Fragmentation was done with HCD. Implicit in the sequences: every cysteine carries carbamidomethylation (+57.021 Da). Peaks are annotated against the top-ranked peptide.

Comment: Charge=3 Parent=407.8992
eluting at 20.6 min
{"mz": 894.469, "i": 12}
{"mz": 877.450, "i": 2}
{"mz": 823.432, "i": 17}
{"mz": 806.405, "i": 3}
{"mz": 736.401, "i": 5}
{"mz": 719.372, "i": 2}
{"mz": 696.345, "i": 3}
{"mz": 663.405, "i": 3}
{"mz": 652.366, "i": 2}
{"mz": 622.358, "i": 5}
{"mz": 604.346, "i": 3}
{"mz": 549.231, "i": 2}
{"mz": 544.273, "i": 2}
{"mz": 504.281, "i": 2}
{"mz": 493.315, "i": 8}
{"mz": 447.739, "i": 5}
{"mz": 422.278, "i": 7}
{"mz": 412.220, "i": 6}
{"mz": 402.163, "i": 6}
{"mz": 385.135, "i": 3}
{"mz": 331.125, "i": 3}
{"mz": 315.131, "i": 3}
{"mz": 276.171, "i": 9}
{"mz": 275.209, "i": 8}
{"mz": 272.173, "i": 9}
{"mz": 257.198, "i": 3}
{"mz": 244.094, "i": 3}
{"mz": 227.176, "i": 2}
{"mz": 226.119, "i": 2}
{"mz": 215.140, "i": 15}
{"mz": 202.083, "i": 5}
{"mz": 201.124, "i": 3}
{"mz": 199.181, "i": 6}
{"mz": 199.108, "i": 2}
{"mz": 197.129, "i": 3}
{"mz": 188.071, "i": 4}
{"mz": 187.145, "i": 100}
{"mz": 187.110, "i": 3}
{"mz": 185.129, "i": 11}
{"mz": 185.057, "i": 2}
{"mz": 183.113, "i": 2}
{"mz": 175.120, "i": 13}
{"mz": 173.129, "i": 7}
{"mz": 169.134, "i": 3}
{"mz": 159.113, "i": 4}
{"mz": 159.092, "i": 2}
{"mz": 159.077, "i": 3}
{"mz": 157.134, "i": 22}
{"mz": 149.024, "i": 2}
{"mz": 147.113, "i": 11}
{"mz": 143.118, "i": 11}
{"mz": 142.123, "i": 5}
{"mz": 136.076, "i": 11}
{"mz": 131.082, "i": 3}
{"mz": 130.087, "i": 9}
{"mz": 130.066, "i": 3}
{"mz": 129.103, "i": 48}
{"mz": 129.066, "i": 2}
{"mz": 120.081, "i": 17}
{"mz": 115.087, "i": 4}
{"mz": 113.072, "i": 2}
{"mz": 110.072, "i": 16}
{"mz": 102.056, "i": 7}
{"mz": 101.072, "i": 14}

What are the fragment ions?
[(147.11, "y1 +K"), (275.21, "y2 +K"), (422.28, "y3 +F"), (493.32, "y4 +A"), (622.36, "y5 +E"), (736.40, "y6 +N"), (823.43, "y7 +S"), (412.22, "y7^2"), (894.47, "y8 +A"), (447.74, "y8^2"), (504.28, "y9^2 +L"), (215.14, "b2 +TL"), (129.10, "y1-18"), (130.09, "y1-17"), (257.20, "y2-18"), (604.35, "y5-18"), (719.37, "y6-17"), (806.41, "y7-17"), (877.45, "y8-17"), (197.13, "b2-18"), (187.15, "a2"), (131.08, "int(AS-28)"), (157.13, "int(LA-28)"), (159.08, "int(AS)"), (185.13, "int(LA)"), (199.18, "int(LL-28)"), (202.08, "int(SN)"), (227.18, "int(LL)"), (244.09, "int(NE)"), (276.17, "int(FK)"), (315.13, "int(NEA)"), (331.13, "int(SNE)"), (402.16, "int(ASNE)"), (102.06, "immonium E"), (120.08, "immonium F")]

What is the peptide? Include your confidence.
TLLASNEAFKK [secure]

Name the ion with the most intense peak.
m/z 187.145: a2, the first 2 residues (TL), charge 1+, minus CO.

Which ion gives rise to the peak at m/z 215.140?
Peak m/z 215.140 -> b2: the first 2 residues (TL), charge 1+.